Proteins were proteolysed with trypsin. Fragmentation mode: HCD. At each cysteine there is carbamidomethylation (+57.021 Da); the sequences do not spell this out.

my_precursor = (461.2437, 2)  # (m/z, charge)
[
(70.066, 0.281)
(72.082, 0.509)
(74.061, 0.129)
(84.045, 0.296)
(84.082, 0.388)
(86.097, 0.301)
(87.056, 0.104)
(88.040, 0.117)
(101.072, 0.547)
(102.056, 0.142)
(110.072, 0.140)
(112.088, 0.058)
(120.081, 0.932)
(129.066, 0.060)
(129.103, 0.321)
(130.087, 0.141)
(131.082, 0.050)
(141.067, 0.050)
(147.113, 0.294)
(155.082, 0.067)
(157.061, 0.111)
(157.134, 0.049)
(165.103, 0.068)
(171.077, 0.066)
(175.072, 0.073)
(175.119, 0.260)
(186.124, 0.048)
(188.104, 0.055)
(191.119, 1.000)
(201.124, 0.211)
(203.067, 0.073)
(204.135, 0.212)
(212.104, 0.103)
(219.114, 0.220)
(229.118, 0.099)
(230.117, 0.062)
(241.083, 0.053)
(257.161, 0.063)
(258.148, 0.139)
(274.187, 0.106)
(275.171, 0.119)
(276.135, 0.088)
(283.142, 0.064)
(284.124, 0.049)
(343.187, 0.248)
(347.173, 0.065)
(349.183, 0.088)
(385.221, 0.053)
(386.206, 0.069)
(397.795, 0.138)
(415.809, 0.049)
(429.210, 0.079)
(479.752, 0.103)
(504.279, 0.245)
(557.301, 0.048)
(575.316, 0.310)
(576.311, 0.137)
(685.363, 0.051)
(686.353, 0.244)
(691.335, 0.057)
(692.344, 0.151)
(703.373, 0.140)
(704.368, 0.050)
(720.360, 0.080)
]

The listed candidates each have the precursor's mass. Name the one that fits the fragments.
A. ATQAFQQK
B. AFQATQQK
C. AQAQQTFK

The peptide is AFQATQQK (B). b and y ions with a match: 2 for A, 7 for B and 1 for C.

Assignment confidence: almost certain, 99%
Identified fragments:
74.061	imm(T)
84.045	imm(Q-NH3)
84.082	imm(K-NH3)
101.072	imm(Q)
120.081	imm(F)
129.103	y1-H2O
130.087	y1-NH3
147.113	y1
191.119	a2
219.114	b2
257.161	y2-H2O
258.148	y2-NH3
275.171	y2
343.187	y6-H2O^2
347.173	b3
385.221	y3-H2O
386.206	y3-NH3
429.210	internal QATQ
504.279	y4
557.301	y5-H2O
575.316	y5
685.363	y6-H2O
686.353	y6-NH3
703.373	y6